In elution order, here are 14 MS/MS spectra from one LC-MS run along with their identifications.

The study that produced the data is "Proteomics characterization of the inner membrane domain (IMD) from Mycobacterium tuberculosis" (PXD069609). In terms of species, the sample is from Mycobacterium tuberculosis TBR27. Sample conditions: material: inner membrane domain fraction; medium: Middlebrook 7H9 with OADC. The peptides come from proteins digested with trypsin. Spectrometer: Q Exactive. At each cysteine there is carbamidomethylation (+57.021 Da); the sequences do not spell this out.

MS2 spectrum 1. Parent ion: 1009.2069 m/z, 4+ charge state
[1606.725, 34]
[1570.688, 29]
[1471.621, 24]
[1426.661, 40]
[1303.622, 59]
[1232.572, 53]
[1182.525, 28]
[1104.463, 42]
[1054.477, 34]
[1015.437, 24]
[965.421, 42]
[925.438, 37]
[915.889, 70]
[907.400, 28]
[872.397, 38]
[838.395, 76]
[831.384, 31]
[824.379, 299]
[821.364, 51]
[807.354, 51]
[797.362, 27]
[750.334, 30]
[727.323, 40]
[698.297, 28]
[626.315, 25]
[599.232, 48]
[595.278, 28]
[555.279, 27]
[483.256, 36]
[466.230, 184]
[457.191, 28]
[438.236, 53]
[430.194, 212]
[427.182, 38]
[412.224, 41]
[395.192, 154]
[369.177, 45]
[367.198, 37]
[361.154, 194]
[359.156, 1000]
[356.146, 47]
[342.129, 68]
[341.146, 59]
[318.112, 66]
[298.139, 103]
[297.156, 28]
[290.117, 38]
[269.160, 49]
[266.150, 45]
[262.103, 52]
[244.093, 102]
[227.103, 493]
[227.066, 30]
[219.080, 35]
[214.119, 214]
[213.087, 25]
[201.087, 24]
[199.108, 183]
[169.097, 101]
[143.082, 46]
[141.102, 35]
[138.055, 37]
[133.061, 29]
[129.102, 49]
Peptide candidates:
1. AAAM(ox)PTEESEAKPAEEGDVVGASEPDAKAPEEPPAEAPEN - 90%
Molecular formula: C168H261N43O70S; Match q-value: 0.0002
Assigned peaks: 133.061 is y1 | 141.102 is int PA-CO | 143.082 is b2 | 169.097 is int PA | 199.108 is int PT | 201.087 is int EA | 213.087 is int PD | 214.119 is b3 | 219.080 is int AM(ox) | 227.103 is int EP | 244.093 is y2-H2O | 262.103 is y2 | 266.150 is int PPA | 290.117 is int AAM(ox) | 297.156 is b4-CH4SO | 298.139 is int PAE | 341.146 is y3-H2O | 342.129 is y3-NH3 | 356.146 is int PEE | 359.156 is y3 | 361.154 is b4 | 369.177 is int PAEA | 395.192 is int EPPA | 412.224 is int PDAK | 427.182 is int PAEE | 430.194 is y4 | 457.191 is int PTEE | 466.230 is int PPAEA | 483.256 is int PDAKA | 595.278 is int PAEAPE | 599.232 is int PAEEGD | 727.323 is y7 | 807.354 is y8-NH3 | 824.379 is y8 | 831.384 is y16 2+ | 915.889 is b18 2+ | 965.421 is b19 2+

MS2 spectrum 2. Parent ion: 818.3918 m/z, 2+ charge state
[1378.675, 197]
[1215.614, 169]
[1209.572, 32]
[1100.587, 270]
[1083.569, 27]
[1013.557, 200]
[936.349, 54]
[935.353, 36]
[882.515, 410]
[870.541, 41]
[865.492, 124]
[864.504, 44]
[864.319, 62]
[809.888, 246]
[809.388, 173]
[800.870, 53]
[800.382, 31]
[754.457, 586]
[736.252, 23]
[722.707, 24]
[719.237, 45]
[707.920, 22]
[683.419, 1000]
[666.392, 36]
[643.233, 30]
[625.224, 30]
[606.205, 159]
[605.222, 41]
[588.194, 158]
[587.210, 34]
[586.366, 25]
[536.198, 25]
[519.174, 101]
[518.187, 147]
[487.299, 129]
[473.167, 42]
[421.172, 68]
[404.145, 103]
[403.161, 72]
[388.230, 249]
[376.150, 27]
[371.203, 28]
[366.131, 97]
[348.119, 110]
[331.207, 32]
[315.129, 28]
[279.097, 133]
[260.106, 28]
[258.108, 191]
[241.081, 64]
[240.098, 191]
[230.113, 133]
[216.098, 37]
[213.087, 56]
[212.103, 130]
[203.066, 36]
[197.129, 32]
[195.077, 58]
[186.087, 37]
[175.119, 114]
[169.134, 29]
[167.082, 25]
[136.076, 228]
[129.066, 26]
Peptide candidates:
1. QEYDSMQAPVVGGVR - 99%
Molecular formula: C69H110N20O24S; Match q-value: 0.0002
Assigned peaks: 136.076 is imm(Y) | 169.134 is int PV-CO | 175.119 is y1 | 197.129 is int PV | 203.066 is int DS | 230.113 is a2 | 240.098 is b2-H2O | 241.081 is b2-NH3 | 258.108 is b2 | 260.106 is int MQ | 279.097 is int YD | 331.207 is y3 | 348.119 is int YDS-H2O | 366.131 is int YDS | 371.203 is y4-NH3 | 388.230 is y4 | 403.161 is b3-H2O | 404.145 is b3-NH3 | 421.172 is b3 | 487.299 is y5 | 518.187 is b4-H2O | 519.174 is b4-NH3 | 536.198 is b4 | 586.366 is y6 | 605.222 is b5-H2O | 606.205 is b5-NH3 | 666.392 is y7-NH3 | 683.419 is y7 | 754.457 is y8 | 809.388 is precursor-H2O 2+ | 809.888 is precursor-H2O 2+ iso1 | 864.319 is b7-H2O | 865.492 is y9-NH3 | 882.515 is y9 | 935.353 is b8-H2O | 936.349 is b8-NH3 | 1013.557 is y10 | 1083.569 is y11-NH3 | 1100.587 is y11 | 1215.614 is y12 | 1378.675 is y13

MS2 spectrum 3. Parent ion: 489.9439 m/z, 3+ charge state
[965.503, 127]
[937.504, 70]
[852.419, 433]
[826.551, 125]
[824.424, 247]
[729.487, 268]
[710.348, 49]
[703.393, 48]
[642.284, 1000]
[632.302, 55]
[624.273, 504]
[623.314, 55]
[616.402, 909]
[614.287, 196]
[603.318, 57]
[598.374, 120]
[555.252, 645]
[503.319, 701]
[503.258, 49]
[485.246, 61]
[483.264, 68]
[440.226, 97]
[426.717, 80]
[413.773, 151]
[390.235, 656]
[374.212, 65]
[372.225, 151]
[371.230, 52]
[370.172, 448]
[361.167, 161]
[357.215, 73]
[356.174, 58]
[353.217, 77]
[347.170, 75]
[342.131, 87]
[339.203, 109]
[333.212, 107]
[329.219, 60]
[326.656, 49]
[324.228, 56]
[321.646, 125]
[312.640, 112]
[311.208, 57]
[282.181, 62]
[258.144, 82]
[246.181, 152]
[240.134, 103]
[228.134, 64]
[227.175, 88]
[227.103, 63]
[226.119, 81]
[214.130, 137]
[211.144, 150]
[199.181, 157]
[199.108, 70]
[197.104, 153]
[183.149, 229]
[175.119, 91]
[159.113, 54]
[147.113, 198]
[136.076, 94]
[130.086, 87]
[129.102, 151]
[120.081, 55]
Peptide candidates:
1. GRPEDSPLLIGSVK - 99%
Molecular formula: C64H110N18O21; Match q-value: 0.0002
Assigned peaks: 129.102 is y1-H2O | 130.086 is y1-NH3 | 147.113 is y1 | 183.149 is int PL-CO | 197.104 is b2-NH3 | 199.108 is int PE-CO | 199.181 is int LL-CO | 211.144 is int PL | 214.130 is b2 | 227.103 is int PE | 227.175 is int LL | 240.134 is int IGS-H2O | 246.181 is y2 | 258.144 is int IGS | 312.640 is b6-H2O 2+ | 321.646 is b6 2+ | 324.228 is int PLL | 333.212 is y3 | 342.131 is int PED | 357.215 is int IGSV | 361.167 is b7-H2O 2+ | 370.172 is b7 2+ | 371.230 is int LIGS | 372.225 is y4-H2O | 390.235 is y4 | 413.773 is y8 2+ | 426.717 is b8 2+ | 440.226 is b4 | 503.319 is y5 | 555.252 is b5 | 614.287 is a6 | 616.402 is y6 | 624.273 is b6-H2O | 642.284 is b6 | 729.487 is y7 | 824.424 is a8 | 852.419 is b8 | 937.504 is a9 | 965.503 is b9

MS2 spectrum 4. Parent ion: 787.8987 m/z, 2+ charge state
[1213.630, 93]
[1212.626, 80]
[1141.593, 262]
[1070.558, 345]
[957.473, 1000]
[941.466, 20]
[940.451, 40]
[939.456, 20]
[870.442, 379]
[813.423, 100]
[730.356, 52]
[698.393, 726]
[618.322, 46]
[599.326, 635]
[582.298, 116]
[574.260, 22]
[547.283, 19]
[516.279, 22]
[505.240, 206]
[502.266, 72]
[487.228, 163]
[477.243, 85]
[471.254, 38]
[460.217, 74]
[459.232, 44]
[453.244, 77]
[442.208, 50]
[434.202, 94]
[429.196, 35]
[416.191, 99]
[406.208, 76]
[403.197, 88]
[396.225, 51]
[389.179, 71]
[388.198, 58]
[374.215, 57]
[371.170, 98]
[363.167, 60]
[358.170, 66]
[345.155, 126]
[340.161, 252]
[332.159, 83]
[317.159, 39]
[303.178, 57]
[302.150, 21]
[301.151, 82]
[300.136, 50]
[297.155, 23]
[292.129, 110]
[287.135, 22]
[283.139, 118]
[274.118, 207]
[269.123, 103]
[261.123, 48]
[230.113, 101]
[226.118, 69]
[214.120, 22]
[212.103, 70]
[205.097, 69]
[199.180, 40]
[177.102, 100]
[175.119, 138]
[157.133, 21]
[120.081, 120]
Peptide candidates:
1. GFSAAAISGDVPQAQR - 99%
Molecular formula: C67H107N21O23; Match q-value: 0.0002
Assigned peaks: 120.081 is imm(F) | 175.119 is y1 | 177.102 is a2 | 205.097 is b2 | 212.103 is int SAA-H2O | 214.120 is int AAA | 226.118 is int PQ | 230.113 is int SAA | 274.118 is b3-H2O | 292.129 is b3 | 297.155 is int PQA | 301.151 is int SAAA | 302.150 is int SAAA iso1 | 303.178 is y2 | 345.155 is b4-H2O | 363.167 is b4 | 374.215 is y3 | 396.225 is int VPQA | 406.208 is a5 | 416.191 is b5-H2O | 434.202 is b5 | 477.243 is a6 | 487.228 is b6-H2O | 505.240 is b6 | 582.298 is y5-NH3 | 599.326 is y5 | 618.322 is b7 | 698.393 is y6 | 813.423 is y7 | 870.442 is y8 | 939.456 is y9-H2O | 940.451 is y9-NH3 | 941.466 is y9-NH3 iso1 | 957.473 is y9 | 1070.558 is y10 | 1141.593 is y11 | 1212.626 is y12 | 1213.630 is y12 iso1

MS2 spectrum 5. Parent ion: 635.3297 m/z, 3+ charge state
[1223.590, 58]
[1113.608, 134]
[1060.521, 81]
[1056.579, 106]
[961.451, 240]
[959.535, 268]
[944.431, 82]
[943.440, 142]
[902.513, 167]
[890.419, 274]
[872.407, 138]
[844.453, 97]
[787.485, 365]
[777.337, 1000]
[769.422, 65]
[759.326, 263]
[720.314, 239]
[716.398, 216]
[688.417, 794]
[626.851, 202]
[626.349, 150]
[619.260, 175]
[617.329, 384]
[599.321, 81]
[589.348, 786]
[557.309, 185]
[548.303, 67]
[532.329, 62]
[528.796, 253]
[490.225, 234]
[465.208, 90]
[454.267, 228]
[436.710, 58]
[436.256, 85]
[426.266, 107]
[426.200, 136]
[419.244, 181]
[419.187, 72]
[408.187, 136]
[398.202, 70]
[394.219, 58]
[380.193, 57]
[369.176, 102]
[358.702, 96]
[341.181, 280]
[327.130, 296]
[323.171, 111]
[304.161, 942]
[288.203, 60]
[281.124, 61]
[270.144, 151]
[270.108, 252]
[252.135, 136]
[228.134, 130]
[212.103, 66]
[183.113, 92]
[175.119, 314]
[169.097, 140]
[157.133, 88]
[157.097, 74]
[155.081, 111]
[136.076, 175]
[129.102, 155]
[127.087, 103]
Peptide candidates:
1. AGVPATALYVALGTEADER - 99%
Molecular formula: C83H134N22O29; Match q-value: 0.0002
Assigned peaks: 136.076 is imm(Y) | 175.119 is y1 | 228.134 is b3 | 252.135 is int PAT-H2O | 270.144 is int PAT | 304.161 is y2 | 341.181 is int PATA | 419.187 is y3 | 436.710 is y8-H2O 2+ | 454.267 is int PATAL | 490.225 is y4 | 617.329 is int PATALY | 619.260 is y5 | 720.314 is y6 | 759.326 is y7-H2O | 777.337 is y7 | 844.453 is b9 | 872.407 is y8-H2O | 890.419 is y8 | 943.440 is y9-H2O | 944.431 is y9-NH3 | 961.451 is y9 | 1060.521 is y10 | 1223.590 is y11
Likely also present: GVGPGDVVGIMLR (2+, m/z 635.35): 157.097 is b2 | 288.203 is y2 | 419.244 is y3 | 532.329 is y4 | 589.348 is y5 | 688.417 is y6 | 787.485 is y7 | 902.513 is y8 | 959.535 is y9 | 1056.579 is y10 | 1113.608 is y11

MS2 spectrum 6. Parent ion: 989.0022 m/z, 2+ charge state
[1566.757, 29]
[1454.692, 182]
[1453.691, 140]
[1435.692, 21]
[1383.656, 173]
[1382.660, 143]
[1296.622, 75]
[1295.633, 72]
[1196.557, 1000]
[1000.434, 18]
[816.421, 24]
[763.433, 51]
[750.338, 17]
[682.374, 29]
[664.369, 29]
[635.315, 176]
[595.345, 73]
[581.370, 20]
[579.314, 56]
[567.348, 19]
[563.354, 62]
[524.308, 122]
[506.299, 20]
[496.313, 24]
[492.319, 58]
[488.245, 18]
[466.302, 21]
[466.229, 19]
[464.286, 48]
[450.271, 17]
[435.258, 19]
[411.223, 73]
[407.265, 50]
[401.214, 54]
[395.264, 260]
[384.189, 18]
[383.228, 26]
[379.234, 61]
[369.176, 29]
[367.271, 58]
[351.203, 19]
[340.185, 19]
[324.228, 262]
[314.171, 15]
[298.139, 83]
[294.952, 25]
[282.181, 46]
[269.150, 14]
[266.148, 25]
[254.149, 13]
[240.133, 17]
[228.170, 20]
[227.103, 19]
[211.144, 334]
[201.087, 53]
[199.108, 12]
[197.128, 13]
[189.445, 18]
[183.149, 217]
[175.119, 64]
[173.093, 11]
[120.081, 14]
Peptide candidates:
1. AEPLLASVPVSYDFSPER - 99%
Molecular formula: C90H137N21O29; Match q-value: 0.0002
Assigned peaks: 120.081 is imm(F) | 173.093 is a2 | 175.119 is y1 | 183.149 is int PL-CO | 197.128 is int VP | 199.108 is int EP-CO | 201.087 is b2 | 211.144 is int PL | 227.103 is int EP | 298.139 is b3 | 324.228 is int PLL | 340.185 is int EPL | 383.228 is a4 | 384.189 is y3-NH3 | 395.264 is int PLLA | 401.214 is y3 | 411.223 is b4 | 488.245 is y4 | 496.313 is a5 | 506.299 is b5-H2O | 524.308 is b5 | 567.348 is a6 | 581.370 is int PLLASV | 595.345 is b6 | 635.315 is y5 | 664.369 is b7-H2O | 682.374 is b7 | 750.338 is y6 | 763.433 is b8-H2O | 1000.434 is y8 | 1196.557 is y10 | 1295.633 is y11 | 1296.622 is y11 iso1 | 1382.660 is y12 | 1383.656 is y12 iso1 | 1435.692 is y13-H2O | 1453.691 is y13 | 1454.692 is y13 iso1

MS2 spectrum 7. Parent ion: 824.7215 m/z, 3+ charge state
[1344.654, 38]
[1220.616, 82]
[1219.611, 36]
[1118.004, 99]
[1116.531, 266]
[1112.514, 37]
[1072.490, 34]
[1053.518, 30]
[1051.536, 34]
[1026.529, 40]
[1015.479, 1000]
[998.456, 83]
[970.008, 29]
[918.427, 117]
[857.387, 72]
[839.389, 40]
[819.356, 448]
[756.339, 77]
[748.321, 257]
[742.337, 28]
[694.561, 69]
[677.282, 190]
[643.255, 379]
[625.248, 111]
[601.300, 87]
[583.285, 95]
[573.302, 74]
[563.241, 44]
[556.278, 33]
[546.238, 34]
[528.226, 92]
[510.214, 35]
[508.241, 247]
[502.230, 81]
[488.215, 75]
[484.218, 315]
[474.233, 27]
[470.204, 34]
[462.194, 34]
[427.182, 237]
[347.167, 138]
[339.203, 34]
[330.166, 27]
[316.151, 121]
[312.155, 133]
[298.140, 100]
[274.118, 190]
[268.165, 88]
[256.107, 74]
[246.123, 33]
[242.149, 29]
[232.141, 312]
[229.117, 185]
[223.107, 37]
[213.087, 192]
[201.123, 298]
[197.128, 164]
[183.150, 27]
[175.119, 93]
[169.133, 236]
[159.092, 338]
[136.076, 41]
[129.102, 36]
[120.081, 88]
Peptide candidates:
1. DLSWVPDVDTDITPVAANTDDGR - 99%
Molecular formula: C105H162N28O41; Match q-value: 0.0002
Assigned peaks: 159.092 is imm(W) | 169.133 is int VP-CO | 175.119 is y1 | 197.128 is int VP | 201.123 is a2 | 213.087 is int PD | 229.117 is b2 | 232.141 is y2 | 242.149 is int VAA | 246.123 is int SW-CO | 256.107 is int SW-H2O | 268.165 is int PVA | 274.118 is int SW | 298.140 is b3-H2O | 312.155 is int VPD | 316.151 is b3 | 330.166 is int TDI | 339.203 is int PVAA | 347.167 is y3 | 427.182 is int PDVD | 462.194 is y4 | 474.233 is a4 | 484.218 is b4-H2O | 502.230 is b4 | 508.241 is y10 2+ | 528.226 is int PDVDT | 563.241 is y5 | 573.302 is a5 | 583.285 is b5-H2O | 601.300 is b5 | 643.255 is int PDVDTD | 677.282 is y6 | 748.321 is y7 | 819.356 is y8 | 918.427 is y9 | 998.456 is y10-NH3 | 1015.479 is y10 | 1116.531 is y11 | 1344.654 is y13

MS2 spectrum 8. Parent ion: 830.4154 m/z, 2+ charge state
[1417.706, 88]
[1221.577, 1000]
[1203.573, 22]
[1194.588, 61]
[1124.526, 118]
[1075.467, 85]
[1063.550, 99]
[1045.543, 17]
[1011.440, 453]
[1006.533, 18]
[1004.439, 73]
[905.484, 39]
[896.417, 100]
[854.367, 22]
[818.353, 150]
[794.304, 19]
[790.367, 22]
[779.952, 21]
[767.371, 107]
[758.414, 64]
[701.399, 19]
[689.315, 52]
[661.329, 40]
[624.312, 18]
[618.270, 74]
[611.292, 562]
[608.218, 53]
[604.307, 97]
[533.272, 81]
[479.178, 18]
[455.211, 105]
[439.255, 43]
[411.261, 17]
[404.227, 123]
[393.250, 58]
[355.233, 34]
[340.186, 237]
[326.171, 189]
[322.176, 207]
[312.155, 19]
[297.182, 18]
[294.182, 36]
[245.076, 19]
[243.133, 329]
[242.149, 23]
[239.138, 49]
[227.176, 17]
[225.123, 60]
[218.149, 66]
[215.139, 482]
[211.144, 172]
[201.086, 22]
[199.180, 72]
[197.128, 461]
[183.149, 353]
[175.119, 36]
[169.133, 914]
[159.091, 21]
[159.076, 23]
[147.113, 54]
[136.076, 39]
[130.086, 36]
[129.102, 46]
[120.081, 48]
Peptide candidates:
1. ELPVPIDEYAEWAK - 99%
Molecular formula: C78H114N16O24; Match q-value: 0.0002
Assigned peaks: 129.102 is y1-H2O | 130.086 is y1-NH3 | 136.076 is imm(Y) | 147.113 is y1 | 159.091 is imm(W) | 169.133 is int PV-CO | 183.149 is int LP-CO | 197.128 is int PV | 201.086 is int AE | 211.144 is int LP | 215.139 is a2 | 218.149 is y2 | 225.123 is b2-H2O | 243.133 is b2 | 245.076 is int DE | 294.182 is int PVP | 322.176 is b3-H2O | 326.171 is int PID | 340.186 is b3 | 404.227 is y3 | 411.261 is a4 | 439.255 is b4 | 455.211 is int PIDE | 479.178 is int DEYA | 533.272 is y4 | 604.307 is y5 | 611.292 is y10 2+ | 618.270 is int PIDEY | 689.315 is int PIDEYA | 767.371 is y6 | 896.417 is y7 | 1011.440 is y8 | 1124.526 is y9 | 1203.573 is y10-H2O | 1221.577 is y10 | 1417.706 is y12

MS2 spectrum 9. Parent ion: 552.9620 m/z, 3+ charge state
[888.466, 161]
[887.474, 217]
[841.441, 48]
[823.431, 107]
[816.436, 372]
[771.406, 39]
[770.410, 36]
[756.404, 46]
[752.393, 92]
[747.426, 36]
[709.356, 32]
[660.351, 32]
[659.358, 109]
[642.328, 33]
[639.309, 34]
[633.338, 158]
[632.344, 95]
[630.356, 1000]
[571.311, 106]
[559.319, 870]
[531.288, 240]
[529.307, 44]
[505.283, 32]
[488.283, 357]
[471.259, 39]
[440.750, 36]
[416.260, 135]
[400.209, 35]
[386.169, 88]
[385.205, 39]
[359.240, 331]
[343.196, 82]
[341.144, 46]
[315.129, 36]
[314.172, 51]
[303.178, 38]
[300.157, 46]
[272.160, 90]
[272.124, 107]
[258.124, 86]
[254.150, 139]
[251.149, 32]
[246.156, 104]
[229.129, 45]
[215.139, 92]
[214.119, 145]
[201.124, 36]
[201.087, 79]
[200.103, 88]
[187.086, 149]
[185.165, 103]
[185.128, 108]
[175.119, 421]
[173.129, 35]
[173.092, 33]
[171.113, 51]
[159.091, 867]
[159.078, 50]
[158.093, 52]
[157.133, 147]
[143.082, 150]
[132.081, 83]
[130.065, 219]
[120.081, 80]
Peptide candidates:
1. IGTLADAQAWAAEIAR - 99%
Molecular formula: C73H117N21O23; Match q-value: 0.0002
Assigned peaks: 157.133 is int LA-CO | 158.093 is y1-NH3 | 159.078 is int GT | 159.091 is imm(W) | 171.113 is b2 | 173.092 is int AE-CO | 175.119 is y1 | 185.128 is int LA | 200.103 is int AQ | 201.087 is int AE | 215.139 is int TL | 229.129 is y2-NH3 | 246.156 is y2 | 254.150 is b3-H2O | 258.124 is int AW | 272.124 is int AAE | 272.160 is b3 | 300.157 is int LAD | 314.172 is int AEI | 315.129 is int DAQ | 343.196 is int GTLA | 359.240 is y3 | 385.205 is int AAEI | 386.169 is int ADAQ | 400.209 is y7-NH3 2+ | 471.259 is y4-NH3 | 488.283 is y4 | 559.319 is y5 | 571.311 is b6 | 630.356 is y6 | 752.393 is b8-H2O | 770.410 is b8 | 816.436 is y7 | 823.431 is b9-H2O | 841.441 is b9 | 887.474 is y8 | 888.466 is y8 iso1
Likely also present: AAALEALVDLHTFTPQDLQR (4+, m/z 553.05): 143.082 is b2 | 214.119 is b3 | 303.178 is y2 | 416.260 is y3 | 531.288 is y4 | 756.404 is y6

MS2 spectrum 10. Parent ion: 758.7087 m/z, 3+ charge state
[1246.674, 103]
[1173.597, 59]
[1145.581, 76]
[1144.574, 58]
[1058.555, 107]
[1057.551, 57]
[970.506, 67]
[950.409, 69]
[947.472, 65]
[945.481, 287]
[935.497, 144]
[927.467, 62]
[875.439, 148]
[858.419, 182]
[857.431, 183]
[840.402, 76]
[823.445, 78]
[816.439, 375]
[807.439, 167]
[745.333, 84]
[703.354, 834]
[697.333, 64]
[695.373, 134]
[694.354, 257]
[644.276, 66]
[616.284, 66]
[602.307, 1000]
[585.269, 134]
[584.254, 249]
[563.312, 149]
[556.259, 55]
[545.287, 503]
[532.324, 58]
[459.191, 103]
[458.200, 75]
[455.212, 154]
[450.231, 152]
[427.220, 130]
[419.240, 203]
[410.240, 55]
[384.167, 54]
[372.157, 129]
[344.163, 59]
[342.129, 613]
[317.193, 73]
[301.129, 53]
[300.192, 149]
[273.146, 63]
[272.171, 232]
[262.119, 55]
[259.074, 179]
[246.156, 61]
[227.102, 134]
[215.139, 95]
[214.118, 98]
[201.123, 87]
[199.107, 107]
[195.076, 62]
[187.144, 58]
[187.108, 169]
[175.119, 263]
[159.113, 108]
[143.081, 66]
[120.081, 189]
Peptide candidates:
1. AAAFNWTIPEDIELTGPMAAR - 99%
Molecular formula: C102H156N26O31S; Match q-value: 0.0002
Assigned peaks: 120.081 is imm(F) | 143.081 is b2 | 175.119 is y1 | 187.144 is int TI-CO | 199.107 is int PE-CO | 214.118 is b3 | 215.139 is int TI | 227.102 is int PE | 246.156 is y2 | 262.119 is int FN | 273.146 is y5 2+ | 301.129 is int NW | 317.193 is y3 | 342.129 is int PED | 455.212 is int IPED | 458.200 is b5-NH3 | 545.287 is y5 | 584.254 is int PEDIE | 602.307 is y6 | 644.276 is b6-NH3 | 697.333 is int PEDIEL | 703.354 is y7 | 745.333 is b7-NH3 | 816.439 is y8 | 857.431 is b8-H2O | 858.419 is b8-NH3 | 875.439 is b8 | 927.467 is y9-H2O | 945.481 is y9 | 1173.597 is y11
Likely also present: SVIIDGNTLDPTLQLMLSTSR (3+, m/z 758.74): 187.108 is b2 | 300.192 is b3 | 450.231 is y4 | 563.312 is y5 | 694.354 is y6 | 807.439 is y7 | 935.497 is y8 | 1246.674 is y11

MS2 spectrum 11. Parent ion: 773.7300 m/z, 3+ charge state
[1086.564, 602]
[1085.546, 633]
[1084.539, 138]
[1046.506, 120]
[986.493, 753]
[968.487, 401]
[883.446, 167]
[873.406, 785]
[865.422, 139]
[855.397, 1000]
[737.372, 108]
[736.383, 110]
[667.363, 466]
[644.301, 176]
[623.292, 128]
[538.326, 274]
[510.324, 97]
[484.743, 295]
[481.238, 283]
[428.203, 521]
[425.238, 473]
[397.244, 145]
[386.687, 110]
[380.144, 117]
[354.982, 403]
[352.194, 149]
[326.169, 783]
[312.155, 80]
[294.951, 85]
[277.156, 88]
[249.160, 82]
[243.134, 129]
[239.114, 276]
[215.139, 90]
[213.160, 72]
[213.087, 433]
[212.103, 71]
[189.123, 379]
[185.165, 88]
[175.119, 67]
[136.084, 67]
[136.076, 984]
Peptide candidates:
1. THLEYQTLVPDLVLESEYLG - 90%
Molecular formula: C106H163N23O35; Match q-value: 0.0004
Assigned peaks: 136.076 is imm(Y) | 185.165 is int LV-CO | 189.123 is y2 | 213.087 is int PD | 213.160 is int LV | 215.139 is int TL | 239.114 is b2 | 243.134 is int LE | 249.160 is int YL-CO | 277.156 is int YL | 312.155 is int VPD | 326.169 is int PDL | 352.194 is b3 | 380.144 is int SEY | 386.687 is b6 2+ | 425.238 is int LVPD | 428.203 is b7-H2O 2+ | 481.238 is b4 | 484.743 is b8-H2O 2+ | 538.326 is int PDLVL | 644.301 is b5 | 667.363 is int PDLVLE | 855.397 is b7-H2O | 873.406 is b7 | 968.487 is b8-H2O | 986.493 is b8 | 1085.546 is b9 | 1086.564 is b9 iso1

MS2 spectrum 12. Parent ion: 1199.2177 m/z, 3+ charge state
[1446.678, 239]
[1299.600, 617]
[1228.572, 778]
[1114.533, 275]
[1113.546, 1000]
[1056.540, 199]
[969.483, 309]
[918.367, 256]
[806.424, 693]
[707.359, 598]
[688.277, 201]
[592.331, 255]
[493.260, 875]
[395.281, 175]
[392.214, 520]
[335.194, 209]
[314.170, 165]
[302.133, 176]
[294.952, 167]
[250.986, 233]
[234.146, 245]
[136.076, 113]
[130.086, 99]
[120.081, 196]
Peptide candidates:
1. LDDSDAATEYQVGQELTAEIFADGSYVDVTGTSK - 90%
Molecular formula: C154H235N37O62; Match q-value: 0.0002
Assigned peaks: 120.081 is imm(F) | 130.086 is y1-NH3 | 136.076 is imm(Y) | 234.146 is y2 | 302.133 is int ATE | 314.170 is int AEI | 335.194 is y3 | 392.214 is y4 | 493.260 is y5 | 592.331 is y6 | 688.277 is b7 | 707.359 is y7 | 806.424 is y8 | 918.367 is b9 | 969.483 is y9 | 1056.540 is y10 | 1113.546 is y11 | 1114.533 is y11 iso1 | 1228.572 is y12 | 1299.600 is y13 | 1446.678 is y14

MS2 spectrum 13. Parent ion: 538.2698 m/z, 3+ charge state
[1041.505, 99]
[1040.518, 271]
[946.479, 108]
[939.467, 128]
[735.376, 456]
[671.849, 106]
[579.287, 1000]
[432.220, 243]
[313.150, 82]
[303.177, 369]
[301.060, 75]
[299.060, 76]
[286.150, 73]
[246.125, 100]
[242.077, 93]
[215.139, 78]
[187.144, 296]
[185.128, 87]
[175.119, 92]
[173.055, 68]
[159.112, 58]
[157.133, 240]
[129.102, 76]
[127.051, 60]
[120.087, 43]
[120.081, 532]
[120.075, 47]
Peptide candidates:
1. GDSVTITGFGVFEQR - 99%
Molecular formula: C71H109N19O24; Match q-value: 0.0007
Assigned peaks: 120.081 is imm(F) | 173.055 is b2 | 175.119 is y1 | 187.144 is int TI-CO | 215.139 is int TI | 242.077 is b3-H2O | 286.150 is y2-NH3 | 303.177 is y2 | 432.220 is y3 | 579.287 is y4 | 735.376 is y6 | 939.467 is y8 | 1040.518 is y9 | 1041.505 is y9 iso1

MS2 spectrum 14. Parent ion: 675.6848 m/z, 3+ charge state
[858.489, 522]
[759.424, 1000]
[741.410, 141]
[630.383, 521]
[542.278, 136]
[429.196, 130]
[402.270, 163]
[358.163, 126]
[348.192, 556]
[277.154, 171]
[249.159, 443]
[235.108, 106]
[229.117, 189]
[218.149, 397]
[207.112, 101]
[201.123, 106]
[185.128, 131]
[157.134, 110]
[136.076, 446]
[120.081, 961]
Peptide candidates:
1. IYALLDEDSFVELDALAK - 90%
Molecular formula: C93H145N19O31; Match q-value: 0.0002
Assigned peaks: 120.081 is imm(F) | 136.076 is imm(Y) | 157.134 is int AL-CO | 185.128 is int AL | 201.123 is y2-NH3 | 207.112 is int YA-CO | 218.149 is y2 | 229.117 is int LD | 235.108 is int YA | 249.159 is a2 | 277.154 is b2 | 348.192 is b3 | 358.163 is int LDE | 402.270 is y4 | 429.196 is int ELDA | 630.383 is y6 | 741.410 is y7-H2O | 759.424 is y7 | 858.489 is y8